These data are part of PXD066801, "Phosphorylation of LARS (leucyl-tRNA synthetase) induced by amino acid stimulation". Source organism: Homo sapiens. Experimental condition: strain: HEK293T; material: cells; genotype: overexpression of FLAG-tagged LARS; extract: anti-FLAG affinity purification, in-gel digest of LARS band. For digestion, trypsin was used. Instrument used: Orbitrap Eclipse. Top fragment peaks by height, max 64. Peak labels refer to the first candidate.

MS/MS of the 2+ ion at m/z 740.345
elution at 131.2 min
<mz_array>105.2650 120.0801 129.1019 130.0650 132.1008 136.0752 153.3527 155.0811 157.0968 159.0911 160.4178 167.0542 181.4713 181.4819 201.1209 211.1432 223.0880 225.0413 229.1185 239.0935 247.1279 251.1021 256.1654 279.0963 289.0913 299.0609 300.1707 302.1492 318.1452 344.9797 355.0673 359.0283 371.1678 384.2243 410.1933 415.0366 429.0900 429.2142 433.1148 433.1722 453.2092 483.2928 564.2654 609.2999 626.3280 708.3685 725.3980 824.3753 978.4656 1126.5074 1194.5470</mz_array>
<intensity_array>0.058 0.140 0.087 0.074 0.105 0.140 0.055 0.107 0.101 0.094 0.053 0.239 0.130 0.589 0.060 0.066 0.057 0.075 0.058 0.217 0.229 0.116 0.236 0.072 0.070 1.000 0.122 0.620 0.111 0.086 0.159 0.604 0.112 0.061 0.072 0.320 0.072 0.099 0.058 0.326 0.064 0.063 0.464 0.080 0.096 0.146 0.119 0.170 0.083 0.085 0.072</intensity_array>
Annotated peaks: {"132.1008": "y1", "247.1279": "y2", "410.1933": "y3", "564.2654": "y5", "157.0968": "b2", "256.1654": "b3", "229.1185": "y2-H2O", "129.1019": "a2", "136.0752": "Y immonium", "159.0911": "W immonium"}
Call: GVVIMDDWPGYDL, 0.99
Modified residues: none
Backbone bonds with an ion: 6 of 12
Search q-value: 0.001
Protein match: Phosphoribosyltransferase domain-containing protein 1 (PRTFDC1, Q9NRG1)
Residues: 14-26
Observed mass: 1478.675 Da